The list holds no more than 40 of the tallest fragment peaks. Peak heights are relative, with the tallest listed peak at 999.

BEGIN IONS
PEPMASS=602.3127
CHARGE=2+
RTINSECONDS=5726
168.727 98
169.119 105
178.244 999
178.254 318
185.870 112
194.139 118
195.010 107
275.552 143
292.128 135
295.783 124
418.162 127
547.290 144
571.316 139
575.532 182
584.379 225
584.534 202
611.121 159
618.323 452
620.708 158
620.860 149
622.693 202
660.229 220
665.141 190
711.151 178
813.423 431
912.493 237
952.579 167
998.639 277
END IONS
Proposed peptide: GTWLQAGVVSW - probable, 90%
Modified residues: none
Theoretical neutral mass: 1202.6084 Da
Matched intensity: 23%
Bond coverage: 4 of 10
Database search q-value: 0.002
Residues whose order the peaks leave open: G1-Q5, G7-V8, S10-W11
Assignments:
| m/z | ion |
|---|---|
| 618.323 | y6 |
| 813.423 | b8 |
| 912.493 | b9 |
| 547.290 | y5 |
| 292.128 | y2 |

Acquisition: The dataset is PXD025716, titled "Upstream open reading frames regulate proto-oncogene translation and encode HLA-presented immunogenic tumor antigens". Sample source (organism): Homo sapiens. Sample preparation did not include digestion with a protease. MS2 fragmentation method: CID.